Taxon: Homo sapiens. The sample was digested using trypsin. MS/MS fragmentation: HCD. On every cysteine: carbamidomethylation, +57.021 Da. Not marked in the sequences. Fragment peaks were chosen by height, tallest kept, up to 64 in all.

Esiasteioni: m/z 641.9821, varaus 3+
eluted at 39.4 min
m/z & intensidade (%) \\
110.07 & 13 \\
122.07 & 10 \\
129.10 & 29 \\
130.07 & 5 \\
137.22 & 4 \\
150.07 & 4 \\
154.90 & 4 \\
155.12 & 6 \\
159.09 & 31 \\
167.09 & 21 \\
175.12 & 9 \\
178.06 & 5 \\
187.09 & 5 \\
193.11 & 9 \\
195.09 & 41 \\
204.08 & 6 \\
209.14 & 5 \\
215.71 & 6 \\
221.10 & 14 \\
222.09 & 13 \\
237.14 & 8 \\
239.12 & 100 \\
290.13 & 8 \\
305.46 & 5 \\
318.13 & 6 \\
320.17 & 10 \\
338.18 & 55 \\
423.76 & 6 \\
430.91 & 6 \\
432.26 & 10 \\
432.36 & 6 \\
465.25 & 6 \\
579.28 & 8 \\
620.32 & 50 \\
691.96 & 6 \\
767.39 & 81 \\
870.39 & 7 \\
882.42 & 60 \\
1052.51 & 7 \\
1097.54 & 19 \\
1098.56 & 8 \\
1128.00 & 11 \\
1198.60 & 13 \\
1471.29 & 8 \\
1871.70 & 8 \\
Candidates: {"THVMWATSKDFGMSGLR": "almost certain"}
PTMs: none
Calculated mass: 1922.9131 Da
Precursor error: +5.9 ppm
Explained intensity: 64%
Protein: 1-aminocyclopropane-1-carboxylate synthase-like protein 1 (ACCS, Q96QU6)
Measured neutral mass: 1922.924 Da
Fragment annotation: 110.07: immonium H, 159.09: immonium W, 175.12: y1, 209.14: int(HV-CO), 221.10: b2-H2O, 237.14: int(HV), 239.12: b2, 290.13: int(MW-CO), 318.13: int(MW), 320.17: b3-H2O, 338.18: b3, 432.26: y4, 579.28: b10^2+, 620.32: y6, 767.39: y7, 882.42: y8, 1198.60: y11